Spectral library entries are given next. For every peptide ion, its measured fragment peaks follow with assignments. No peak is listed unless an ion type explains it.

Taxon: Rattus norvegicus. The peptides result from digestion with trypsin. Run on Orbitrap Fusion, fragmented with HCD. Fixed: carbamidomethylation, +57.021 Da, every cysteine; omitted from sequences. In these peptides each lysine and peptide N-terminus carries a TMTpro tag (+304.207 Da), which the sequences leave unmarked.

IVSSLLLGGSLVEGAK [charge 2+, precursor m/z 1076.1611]
305.214	50	whole tag
390.304	22	a1+
418.298	79	b1+
451.320	100	y1+
517.367	43	b2+
522.359	11	y2+
579.378	51	y3+
604.398	17	b3+
673.420	24	b4-H2O+
690.411	7	y4-H2O+
691.431	31	b4+
708.420	34	y4+
776.520	14	a5+
786.503	20	b5-H2O+
804.514	44	b5+
807.489	20	y5+
917.598	59	b6+
1030.684	22	b7+
1064.623	14	y8+
1121.647	38	y9+
1231.760	7	b10+
1234.733	14	y10+
1347.811	8	y11+
1348.814	8	y11+ iso1
Posterior probability: 99%

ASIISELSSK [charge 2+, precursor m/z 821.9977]
305.215	66	whole tag
330.166	8	internal ISE
348.257	27	a1+
376.252	73	b1+
434.257	20	y5++
445.273	8	b2-H2O+
451.320	89	y1+
463.284	93	b2+
538.352	49	y2+
548.373	27	a3+
558.357	25	b3-H2O+
576.368	100	b3+
625.384	65	y3+
689.452	57	b4+
738.468	39	y4+
776.484	27	b5+
812.992	12	parent-H2O++
867.511	19	y5+
877.531	8	a6+
887.516	19	b6-H2O+
905.526	55	b6+
954.542	52	y6+
1018.610	29	b7+
1067.626	28	y7+
1087.634	9	b8-H2O+
1105.643	21	b8+
1267.742	15	y9+
Posterior probability: 99%

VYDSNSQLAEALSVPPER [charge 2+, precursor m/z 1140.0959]
175.119	22	y1+
227.102	5	internal PE
305.214	41	whole tag
324.155	4	internal PPE
376.288	32	a1+
384.188	8	y3-NH3+
401.214	8	y3+
404.283	69	b1+
480.257	6	y4-H2O+
481.240	40	y4-NH3+
498.267	100	y4+
567.345	12	b2+
597.336	11	y5+
682.372	43	b3+
684.367	11	y6+
769.404	5	b4+
797.451	12	y7+
868.488	32	y8+
883.448	10	b5+
970.480	6	b6+
997.530	12	y9+
1068.566	13	y10+
1098.536	14	b7+
1131.085	5	parent-H2O++
1181.651	12	y11+
1211.623	15	b8+
1282.656	9	b9+
1309.705	10	y12+
1396.741	9	y13+
1411.698	10	b10+
1482.735	6	b11+
1510.783	5	y14+
1580.793	5	y15-NH3+
1595.823	6	b12+
1597.816	31	y15+
1712.851	7	y16+
1875.903	14	y17+
Posterior probability: 99%

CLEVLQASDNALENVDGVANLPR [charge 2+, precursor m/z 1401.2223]
175.119	5	y1+
255.145	9	y2-NH3+
272.171	18	y2+
305.214	22	whole tag
385.256	4	y3+
437.250	12	a1+
465.245	46	b1+
482.271	4	y4-NH3+
499.298	6	y4+
550.333	10	a2+
570.336	10	y5+
578.328	21	b2+
679.375	10	a3+
707.371	71	b3+
726.425	100	y7+
778.443	8	a4+
806.440	53	b4+
841.452	8	y8+
891.527	4	a5+
919.523	24	b5+
940.518	6	y9+
1047.582	14	b6+
1054.563	8	y10+
1055.566	9	y10+ iso1
1118.619	9	b7+
1183.604	5	y11+
1296.688	5	y12+
1297.692	6	y12+ iso1
1367.727	4	y13+
1392.720	4	parent-NH3++
1481.776	5	y14+
1482.769	7	y14+ iso1
Posterior probability: 99%

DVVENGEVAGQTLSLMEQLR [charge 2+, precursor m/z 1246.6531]
158.092	4	y1-NH3+
175.119	22	y1+
201.123	2	internal LS
271.176	3	y2-NH3+
288.203	4	y2+
301.114	2	internal ENG
305.214	12	whole tag
389.149	2	internal MEQ
399.235	3	y3-NH3+
416.262	20	y3+
420.241	100	b1+
491.315	14	a2+
519.310	58	b2+
528.278	2	y4-NH3+
545.304	8	y4+
590.383	11	a3+
618.378	48	b3+
676.344	11	y5+
719.427	6	a4+
747.421	27	b4+
789.429	10	y6+
833.467	3	a5+
861.464	16	b5+
876.461	16	y7+
918.485	9	b6+
989.544	7	y8+
1019.532	6	a7+
1029.517	2	b7-H2O+
1030.501	3	b7-NH3+
1047.527	27	b7+
1090.592	13	y9+
1118.599	2	a8+
1146.595	14	b8+
1217.633	11	b9+
1237.646	7	parent-H2O++
1238.141	16	parent-NH3++
1274.651	2	b10+
1275.673	19	y11+
1346.709	22	y12+
1402.713	2	b11+
1445.776	13	y13+
1574.823	4	y14+
1631.842	10	y15+
1728.859	4	y16-NH3+
1745.884	9	y16+
1874.928	10	y17+
1973.998	7	y18+
Posterior probability: 99%